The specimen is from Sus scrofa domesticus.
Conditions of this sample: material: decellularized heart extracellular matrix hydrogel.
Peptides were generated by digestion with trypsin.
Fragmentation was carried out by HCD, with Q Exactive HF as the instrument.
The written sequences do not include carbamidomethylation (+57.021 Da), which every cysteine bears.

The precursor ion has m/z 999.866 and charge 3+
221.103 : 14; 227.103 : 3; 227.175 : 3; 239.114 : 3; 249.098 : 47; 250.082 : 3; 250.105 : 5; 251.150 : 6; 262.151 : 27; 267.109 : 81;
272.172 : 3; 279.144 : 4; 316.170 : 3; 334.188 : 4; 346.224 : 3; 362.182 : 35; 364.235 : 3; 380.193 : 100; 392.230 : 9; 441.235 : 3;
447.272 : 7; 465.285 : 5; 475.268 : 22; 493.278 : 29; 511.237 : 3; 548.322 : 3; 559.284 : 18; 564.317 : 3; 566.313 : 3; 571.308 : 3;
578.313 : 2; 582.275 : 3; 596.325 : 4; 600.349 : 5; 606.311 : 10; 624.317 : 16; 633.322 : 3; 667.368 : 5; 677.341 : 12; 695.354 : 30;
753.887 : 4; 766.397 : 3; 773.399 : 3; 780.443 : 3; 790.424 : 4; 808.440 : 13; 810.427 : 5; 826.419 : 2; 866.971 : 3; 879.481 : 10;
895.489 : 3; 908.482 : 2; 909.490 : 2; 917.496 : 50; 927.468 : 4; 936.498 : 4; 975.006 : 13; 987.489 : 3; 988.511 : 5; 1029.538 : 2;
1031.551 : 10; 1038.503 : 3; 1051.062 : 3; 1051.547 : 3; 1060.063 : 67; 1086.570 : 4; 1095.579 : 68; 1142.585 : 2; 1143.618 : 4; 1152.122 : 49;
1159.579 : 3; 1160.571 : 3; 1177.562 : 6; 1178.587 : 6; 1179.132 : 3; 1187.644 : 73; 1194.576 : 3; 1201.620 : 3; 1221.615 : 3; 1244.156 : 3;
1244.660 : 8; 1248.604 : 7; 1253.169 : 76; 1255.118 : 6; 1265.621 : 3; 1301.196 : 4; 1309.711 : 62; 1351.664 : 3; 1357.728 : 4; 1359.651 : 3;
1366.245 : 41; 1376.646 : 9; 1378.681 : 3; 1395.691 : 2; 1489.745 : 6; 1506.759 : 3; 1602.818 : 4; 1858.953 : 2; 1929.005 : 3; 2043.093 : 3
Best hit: EHLLMALAGIDTLLIQASYTQRPAESR
Conf.: 99%
Calculated mass: 2996.5753 Da; Share of listed intensity explained: 87%; Backbone bonds with an ion: 16 of 26; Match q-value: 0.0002; Neutral mass: 2996.576 Da; Order not shown by the fragments: E1-H2, T12-L13, I15-Q16, S18-R22, P23-E25, S26-R27
Fragment assignments: 380.193 [b3]; 267.109 [b2]; 1253.169 [y23^2]; 1187.644 [y22^2]; 1095.579 [y20^2]; 1060.063 [y19^2]; 1309.711 [y24^2]; 917.496 [y16^2]; 1152.122 [y21^2]; 249.098 [b2-H2O]; 1366.245 [y25^2]; 362.182 [b3-H2O]; 695.354 [b6]; 493.278 [b4]; 262.151 [y2]; 475.268 [b4-H2O]; 559.284 [y5]; 624.317 [b5]; 808.440 [b7]; 975.006 [y17^2]; 677.341 [b6-H2O]; 1031.551 [y18^2]; 606.311 [b5-H2O]; 879.481 [b8]; 1376.646 [y12-NH3]; 1244.660 [y23-H2O^2+i]; 1248.604 [y11-NH3]; 1177.562 [y10-NH3]; 1489.745 [y13-NH3]; 251.150 [int(HL)]; 465.285 [a4]; 810.427 [y14^2]; 790.424 [b7-H2O]; 1086.570 [y20-H2O^2]; 1602.818 [y14-NH3]; 596.325 [a5]; 936.498 [b9]; 1357.728 [y25-NH3^2]; 1143.618 [y21-NH3^2]; 927.468 [y8-NH3]; 753.887 [y13^2]; 1301.196 [y24-NH3^2]; 227.175 [int(LL)]; 1179.132 [y22-NH3^2]; 316.170 [int(LMA)]; 1051.062 [y19-H2O^2]; 1244.156 [y23-H2O^2]; 1506.759 [y13]; 239.114 [a2]; 1194.576 [y10]; 1051.547 [y19-NH3^2]; 364.235 [int(HLL)]; 1265.621 [y11]; 780.443 [a7]; 826.419 [y7-NH3]; 908.482 [y16-H2O^2]